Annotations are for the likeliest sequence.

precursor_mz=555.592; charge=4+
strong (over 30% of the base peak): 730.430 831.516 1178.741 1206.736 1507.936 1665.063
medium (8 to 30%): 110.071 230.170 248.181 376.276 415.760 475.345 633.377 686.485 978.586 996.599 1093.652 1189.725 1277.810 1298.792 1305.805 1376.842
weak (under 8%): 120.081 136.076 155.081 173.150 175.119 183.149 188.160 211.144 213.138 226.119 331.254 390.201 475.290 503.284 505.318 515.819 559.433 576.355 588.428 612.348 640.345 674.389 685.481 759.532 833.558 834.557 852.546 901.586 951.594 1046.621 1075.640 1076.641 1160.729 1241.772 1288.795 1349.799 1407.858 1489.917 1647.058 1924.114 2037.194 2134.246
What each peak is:
* 376.276 = y1
* 505.318 = y2
* 576.355 = y3
* 633.377 = y4
* 730.430 = y5
* 852.546 = b4
* 996.599 = b6
* 1093.652 = b7
* 1206.736 = b8
* 1305.805 = b9
* 1376.842 = b10
* 1489.917 = b11
* 1349.799 = y12-H2O
* 978.586 = b6-H2O
* 1075.640 = b7-H2O
* 1178.741 = a8
* 1277.810 = a9
* 226.119 = internal PGA
* 110.071 = H immonium
* 230.170 = whole tag
Suggested sequence: (+229.16)-HK(+229.16)GASGPLVALPGAEK(+229.16)
P(correct): 0.99
Modified residues: a TMT 6/10/11-plex tag on the N-terminus, a TMT 6/10/11-plex tag on K2 and a TMT 6/10/11-plex tag on K16; Calculated mass: 2218.3406 Da; Explained intensity: 45%; Backbone bonds with an ion: 11 of 15; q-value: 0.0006; From protein: Synaptopodin-2 (SYNPO2, Q9UMS6)

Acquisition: Derived from Homo sapiens. Sample details: material: esophageal biopsy; multiplexed: Barrett's esophagus, paired adjacent normal and non-Barrett's control biopsies. The proteins were cleaved with trypsin. The peptides were measured on Q Exactive HF-X. Fragment m/z values are singly charged equivalents where a charge could be assigned, and as recorded otherwise.